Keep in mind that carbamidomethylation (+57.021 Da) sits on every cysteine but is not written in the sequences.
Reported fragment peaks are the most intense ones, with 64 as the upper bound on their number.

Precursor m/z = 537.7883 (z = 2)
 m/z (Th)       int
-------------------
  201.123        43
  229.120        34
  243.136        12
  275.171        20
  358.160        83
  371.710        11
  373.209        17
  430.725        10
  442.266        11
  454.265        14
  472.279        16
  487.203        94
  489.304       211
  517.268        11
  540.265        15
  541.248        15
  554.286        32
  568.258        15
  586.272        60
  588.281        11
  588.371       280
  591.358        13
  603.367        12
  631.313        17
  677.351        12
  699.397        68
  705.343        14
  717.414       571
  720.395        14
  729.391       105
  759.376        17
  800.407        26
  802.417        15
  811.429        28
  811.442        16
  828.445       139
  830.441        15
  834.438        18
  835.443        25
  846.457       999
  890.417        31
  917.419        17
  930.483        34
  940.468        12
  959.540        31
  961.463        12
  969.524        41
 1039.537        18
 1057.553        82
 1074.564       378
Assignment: DLEEVK[+86.0368]QK [good]
Molecular formula: C46H79N11O18; Precursor mass error: +1.5 ppm; Bonds covered: 6 of 7; Measured neutral mass: 1073.562 Da; Order not fixed by the main ion series: Q7-K8
Peak labels: 201.12 -> a2 | 229.12 -> b2 | 243.14 -> internal LE | 275.17 -> y2 | 358.16 -> b3 | 442.27 -> internal VK[+86.0368]Q | 472.28 -> y3-NH3 | 487.20 -> b4 | 489.30 -> y3 | 568.26 -> b5-H2O | 586.27 -> b5 | 588.37 -> y4 | 717.41 -> y5 | 800.41 -> b6 | 828.45 -> y6-H2O | 846.46 -> y6 | 959.54 -> y7 | 1074.56 -> precursor

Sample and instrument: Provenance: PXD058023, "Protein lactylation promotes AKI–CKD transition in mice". Material from Mus musculus was analysed. Digested with trypsin. MS used: timsTOF Pro. Multiply charged fragments may be listed at their singly charged m/z, since the data were charge-deconvoluted.